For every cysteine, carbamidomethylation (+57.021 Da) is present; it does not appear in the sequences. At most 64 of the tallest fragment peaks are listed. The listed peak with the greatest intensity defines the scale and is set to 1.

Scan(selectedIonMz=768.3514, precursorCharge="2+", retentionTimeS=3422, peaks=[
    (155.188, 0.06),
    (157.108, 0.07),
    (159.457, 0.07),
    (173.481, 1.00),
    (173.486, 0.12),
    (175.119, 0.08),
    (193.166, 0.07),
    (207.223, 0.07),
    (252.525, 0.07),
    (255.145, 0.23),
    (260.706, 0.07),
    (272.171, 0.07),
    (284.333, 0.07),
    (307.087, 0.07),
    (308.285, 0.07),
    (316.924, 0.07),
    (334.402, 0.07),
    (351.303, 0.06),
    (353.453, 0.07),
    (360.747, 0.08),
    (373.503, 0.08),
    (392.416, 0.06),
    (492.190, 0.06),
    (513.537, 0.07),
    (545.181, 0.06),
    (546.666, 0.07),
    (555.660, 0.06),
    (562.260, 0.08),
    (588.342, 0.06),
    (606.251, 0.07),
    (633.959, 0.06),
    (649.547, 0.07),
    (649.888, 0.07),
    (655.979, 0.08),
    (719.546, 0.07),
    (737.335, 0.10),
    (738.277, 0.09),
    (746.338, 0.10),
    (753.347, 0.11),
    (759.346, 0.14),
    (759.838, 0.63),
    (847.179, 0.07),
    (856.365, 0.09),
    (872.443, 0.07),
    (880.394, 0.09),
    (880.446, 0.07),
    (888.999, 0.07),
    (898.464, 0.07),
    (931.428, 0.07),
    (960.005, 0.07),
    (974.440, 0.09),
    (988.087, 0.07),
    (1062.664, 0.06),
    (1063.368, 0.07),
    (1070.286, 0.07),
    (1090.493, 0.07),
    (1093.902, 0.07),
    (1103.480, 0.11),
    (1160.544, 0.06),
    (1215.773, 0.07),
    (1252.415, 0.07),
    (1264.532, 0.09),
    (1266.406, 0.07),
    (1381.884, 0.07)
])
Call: RFEEYMYGTSPR [90%]
Elemental formula: C68H98N18O21S; Bonds covered: 5 of 11; Precursor neutral mass: 1534.688 Da; Order not shown by the fragments: R1-E3, Y5-M6, Y7-S10
Fragment matches: 175.119 (y1+), 272.171 (y2+), 974.440 (y8+), 1103.480 (y9+), 562.260 (b4+), 856.365 (b6+), 1264.532 (b10+), 157.108 (y1-H2O+), 255.145 (y2-NH3+), 759.346 (prec-H2O++), 759.838 (prec-NH3++)

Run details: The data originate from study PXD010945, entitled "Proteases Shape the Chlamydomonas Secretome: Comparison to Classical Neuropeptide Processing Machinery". Sample origin: Chlamydomonas reinhardtii. Sample details: material: soluble secretome of mating gametes; extract: SDS-PAGE gel slice, tryptic digest. Digestion enzyme: trypsin. Spectra from Orbitrap Fusion, fragmentation method HCD.